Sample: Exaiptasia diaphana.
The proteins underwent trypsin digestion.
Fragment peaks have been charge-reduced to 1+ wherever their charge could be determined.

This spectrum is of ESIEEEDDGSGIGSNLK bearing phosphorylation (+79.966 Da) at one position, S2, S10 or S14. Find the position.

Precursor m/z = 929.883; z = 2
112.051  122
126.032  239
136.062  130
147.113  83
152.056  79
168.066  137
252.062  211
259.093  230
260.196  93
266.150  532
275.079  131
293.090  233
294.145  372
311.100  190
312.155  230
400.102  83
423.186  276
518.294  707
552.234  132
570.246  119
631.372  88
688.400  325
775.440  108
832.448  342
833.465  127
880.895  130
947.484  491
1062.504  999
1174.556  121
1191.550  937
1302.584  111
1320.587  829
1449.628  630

Result: site S2, ES(ph)IEEEDDGSGIGSNLK. The ions y11 at 1062.504, y12 at 1191.550 and y13 at 1320.587 fit S2 and not S10. On the basis of y11 at 1062.504, y12 at 1191.550 and y13 at 1320.587, the site that fits is S2, not S14.

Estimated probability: 0.99
Fragment assignments: 1062.504 [y11] | 1191.550 [y12] | 1320.587 [y13] | 518.294 [y5] | 1449.628 [y14] | 947.484 [y10] | 832.448 [y9] | 688.400 [y7] | 312.155 [b3-H3PO4] | 259.093 [int. EE] | 880.895 [prec-H3PO4++] | 833.465 [y9 M+1] | 570.246 [b5-H3PO4] | 1302.584 [y13-H2O] | 775.440 [y8] | 260.196 [y2] | 631.372 [y6] | 147.113 [y1]